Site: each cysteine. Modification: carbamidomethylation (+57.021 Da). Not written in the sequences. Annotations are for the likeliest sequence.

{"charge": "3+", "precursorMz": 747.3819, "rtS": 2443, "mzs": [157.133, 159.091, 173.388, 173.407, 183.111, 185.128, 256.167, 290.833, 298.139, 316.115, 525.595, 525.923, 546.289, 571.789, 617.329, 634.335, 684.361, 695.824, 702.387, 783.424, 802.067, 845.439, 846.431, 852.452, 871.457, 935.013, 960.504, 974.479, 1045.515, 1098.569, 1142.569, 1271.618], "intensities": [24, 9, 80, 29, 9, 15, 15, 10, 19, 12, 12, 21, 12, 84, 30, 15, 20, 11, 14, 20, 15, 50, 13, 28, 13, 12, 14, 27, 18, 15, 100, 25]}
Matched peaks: 546.289: y4+, 617.329: y5+, 845.439: y7+, 974.479: y8+, 1045.515: y9+, 1142.569: y10+, 571.789: y10++, 1271.618: y11+, 185.128: b2+, 256.167: b3+, 684.361: b7+, 783.424: b8+, 1098.569: b11+, 852.452: b9-H2O+, 157.133: a2+, 298.139: EPA internal, 316.115: DEA internal
Possible identities:
#1 AIAIDEAVSVEPAEVQ[+0.9840]AEIER, firm, 98%
Molecular formula: C96H158N24O37
Theoretical neutral mass: 2239.1220 Da
Error: +0.8 ppm
Intensity explained: 65%
Backbone bonds with an ion: 11 of 20
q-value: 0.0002
Source protein: Trigger factor (tig, A0A0D8FY46)
Protein's organism: Ferrimicrobium acidiphilum
Neutral mass: 2239.124 Da

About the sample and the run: Organism of origin: Ferrimicrobium acidiphilum DSM 19497. The sample: run type: fraction series; strain: DSM 19497; material: cells; fraction: basic reverse phase fraction 04. The sample was digested using trypsin. The measurements used Orbitrap Fusion as the mass spectrometer and HCD for fragmentation.